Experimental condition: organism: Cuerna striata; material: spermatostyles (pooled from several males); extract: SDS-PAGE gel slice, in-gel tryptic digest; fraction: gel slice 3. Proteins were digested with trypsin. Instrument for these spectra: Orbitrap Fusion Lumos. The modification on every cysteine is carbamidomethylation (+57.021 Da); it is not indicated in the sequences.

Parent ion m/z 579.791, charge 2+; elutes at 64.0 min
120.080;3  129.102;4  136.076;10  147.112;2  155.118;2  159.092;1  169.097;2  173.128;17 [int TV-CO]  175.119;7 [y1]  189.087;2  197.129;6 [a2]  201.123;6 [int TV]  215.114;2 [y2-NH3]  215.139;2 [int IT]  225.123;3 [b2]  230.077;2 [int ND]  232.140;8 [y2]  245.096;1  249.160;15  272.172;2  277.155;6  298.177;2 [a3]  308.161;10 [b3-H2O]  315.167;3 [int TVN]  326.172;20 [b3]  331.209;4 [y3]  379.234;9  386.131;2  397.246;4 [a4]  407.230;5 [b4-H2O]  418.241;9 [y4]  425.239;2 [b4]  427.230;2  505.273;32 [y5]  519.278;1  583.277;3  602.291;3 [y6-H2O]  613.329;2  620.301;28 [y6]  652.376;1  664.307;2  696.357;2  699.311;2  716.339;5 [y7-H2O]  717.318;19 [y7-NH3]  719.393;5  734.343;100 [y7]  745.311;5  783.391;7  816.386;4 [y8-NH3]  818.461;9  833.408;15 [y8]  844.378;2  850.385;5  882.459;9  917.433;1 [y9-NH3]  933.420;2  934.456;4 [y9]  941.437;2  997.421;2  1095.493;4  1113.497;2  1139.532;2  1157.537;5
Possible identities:
- (-17.03)-QITVNDSSVGR	0.99
Formula: C47H79N15O19
Monoisotopic mass: 1157.5677 Da
Share of listed intensity explained: 70%
Observed mass: 1157.567 Da
Residues whose order the peaks leave open: Q1-I2
Further peaks fit a co-eluting peptide: YIVSLTTM(+15.99)SK/2 at m/z 579.81, with y1 147.11, b2 277.16, y5 583.28, y6 696.36, y7 783.39, y8 882.46